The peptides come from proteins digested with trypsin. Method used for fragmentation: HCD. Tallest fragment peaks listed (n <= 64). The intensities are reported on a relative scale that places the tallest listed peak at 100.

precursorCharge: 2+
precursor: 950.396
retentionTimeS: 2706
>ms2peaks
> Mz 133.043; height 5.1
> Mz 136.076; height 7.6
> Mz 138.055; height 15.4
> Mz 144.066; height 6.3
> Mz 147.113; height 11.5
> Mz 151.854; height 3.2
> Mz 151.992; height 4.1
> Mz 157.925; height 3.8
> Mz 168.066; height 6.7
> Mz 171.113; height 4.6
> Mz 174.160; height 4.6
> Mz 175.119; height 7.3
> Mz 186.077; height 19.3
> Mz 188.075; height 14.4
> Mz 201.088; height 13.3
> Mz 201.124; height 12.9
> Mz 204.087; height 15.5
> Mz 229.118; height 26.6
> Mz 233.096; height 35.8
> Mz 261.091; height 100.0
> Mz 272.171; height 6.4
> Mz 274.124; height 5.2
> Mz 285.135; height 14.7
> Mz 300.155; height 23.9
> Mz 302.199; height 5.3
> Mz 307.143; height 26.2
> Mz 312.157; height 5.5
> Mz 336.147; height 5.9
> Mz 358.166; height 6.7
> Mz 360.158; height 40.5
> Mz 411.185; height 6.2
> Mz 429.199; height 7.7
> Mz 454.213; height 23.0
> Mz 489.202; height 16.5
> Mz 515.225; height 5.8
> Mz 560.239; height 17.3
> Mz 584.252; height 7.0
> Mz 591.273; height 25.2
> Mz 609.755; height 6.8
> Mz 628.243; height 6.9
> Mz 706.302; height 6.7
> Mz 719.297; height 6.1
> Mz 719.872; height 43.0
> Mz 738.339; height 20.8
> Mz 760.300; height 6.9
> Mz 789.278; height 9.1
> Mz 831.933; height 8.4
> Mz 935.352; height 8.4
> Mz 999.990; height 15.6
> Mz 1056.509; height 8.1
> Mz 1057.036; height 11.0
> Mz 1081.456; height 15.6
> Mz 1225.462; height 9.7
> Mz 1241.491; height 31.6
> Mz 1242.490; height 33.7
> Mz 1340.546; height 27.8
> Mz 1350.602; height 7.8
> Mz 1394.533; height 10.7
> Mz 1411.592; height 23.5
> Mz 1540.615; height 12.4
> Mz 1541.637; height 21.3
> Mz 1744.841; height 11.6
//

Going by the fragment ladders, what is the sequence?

The uncharged mass of the precursor at m/z 950.396 (2+) is 1898.777 Da.

Reading from the C-terminal end, the y series starts at water plus a proton (19.018):
y1 147.113: +128.095 = K
y2 307.143: +160.030 = C(+57.02)
y3 454.213: +147.070 = F
y4 591.273: +137.060 = H
y5 738.339: +147.066 = F
y(n) 1081.456: +343.117 = an unresolved gap
y(n) 1241.491: +160.035 = C(+57.02)
y(n) 1340.546: +99.055 = V
y(n) 1411.592: +71.046 = A
Interval from the last y ion to the full peptide (MH+): 488.19 = an unresolved gap

From a start of one proton (1.007), the b ions read from the N-terminal end:
b2 261.091: +260.084 = a gap that fits E + M (order open)
b3 360.158: +99.067 = V
b4 489.202: +129.044 = E
b5 560.239: +71.037 = A

Putting the steps together: <gap 260.084>VEAVC[Carbamidomethyl]<gap 343.117>FHFC[Carbamidomethyl]K. This is not a full sequence.

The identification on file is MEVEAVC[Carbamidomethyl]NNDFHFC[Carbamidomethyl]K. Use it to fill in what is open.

260.084 Da is ME, whose residues add up to 260.083.
343.117 Da is NND, whose residues add up to 343.113.
The peptide's calculated mass is 1898.775 Da.

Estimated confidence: 0.99
Peak labels:
C(cam) immonium: 133.043
y1: 147.113
internal AV: 171.113
internal EA: 201.088
internal EV-CO: 201.124
internal EV: 229.118
a2: 233.096
b2: 261.091
internal FH: 285.135
internal VEA: 300.155
y2: 307.143
b3: 360.158
internal EVEA: 429.199
y3: 454.213
b4: 489.202
b5: 560.239
y4: 591.273
y11++: 706.302
y5: 738.339
y8: 1081.456
y9: 1241.491
y9 iso1: 1242.490
y10: 1340.546
y11: 1411.592